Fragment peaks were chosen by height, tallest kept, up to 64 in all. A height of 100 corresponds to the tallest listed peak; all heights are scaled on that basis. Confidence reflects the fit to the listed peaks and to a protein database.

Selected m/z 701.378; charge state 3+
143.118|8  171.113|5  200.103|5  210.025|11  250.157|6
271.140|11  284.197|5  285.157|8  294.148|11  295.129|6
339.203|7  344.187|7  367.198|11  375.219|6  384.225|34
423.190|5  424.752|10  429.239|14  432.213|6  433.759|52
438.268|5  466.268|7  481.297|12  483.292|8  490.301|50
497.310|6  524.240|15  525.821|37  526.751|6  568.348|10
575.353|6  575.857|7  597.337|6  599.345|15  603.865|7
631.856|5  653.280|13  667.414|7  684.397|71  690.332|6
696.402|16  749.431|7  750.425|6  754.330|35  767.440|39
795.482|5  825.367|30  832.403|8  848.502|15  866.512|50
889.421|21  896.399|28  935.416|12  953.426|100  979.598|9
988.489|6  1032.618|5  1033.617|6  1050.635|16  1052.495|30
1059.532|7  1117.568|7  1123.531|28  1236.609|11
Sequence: QAALVGGVAVIAVGAATETEM(+15.99)K (very strong, 99%)
PTMs: oxidation on M21
Chemical formula: C90H156N24O31S
Matched intensity: 62%
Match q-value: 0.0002
Organism: Dehalococcoides mccartyi
Measured neutral mass: 2101.112 Da
Annotated peaks:
- int(VA-CO), 143.12
- int(VA), 171.11
- b2, 200.10
- b3, 271.14
- int(ALV), 284.20
- int(GGVA), 285.16
- y2, 294.15
- b4-NH3, 367.20
- b4, 384.23
- y3, 423.19
- b5-NH3, 466.27
- b5, 483.29
- y4, 524.24
- y10++, 526.75
- b7, 597.34
- y5, 653.28
- y6-CH4SO, 690.33
- b8, 696.40
- b9-H2O, 749.43
- y6, 754.33
- b9, 767.44
- y7, 825.37
- y8-CH4SO, 832.40
- b10-H2O, 848.50
- b10, 866.51
- y9-CH4SO, 889.42
- y8, 896.40
- y9-H2O, 935.42
- y9, 953.43
- b11, 979.60
- b12-H2O, 1032.62
- b12-H2O isotope, 1033.62
- b12, 1050.64
- y10, 1052.50
- y11-CH4SO, 1059.53
- y11, 1123.53
- y12, 1236.61

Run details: The sample originates from Dehalococcoides mccartyi CBDB1. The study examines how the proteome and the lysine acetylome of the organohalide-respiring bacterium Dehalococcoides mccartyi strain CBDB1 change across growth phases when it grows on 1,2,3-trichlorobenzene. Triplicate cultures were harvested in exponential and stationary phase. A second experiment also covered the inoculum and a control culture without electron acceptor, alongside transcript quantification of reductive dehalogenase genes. Recorded for this sample: strain: CBDB1; material: cells; medium: carbonate-buffered synthetic medium with acetate, hydrogen and 1,2,3-trichlorobenzene. Protease: trypsin.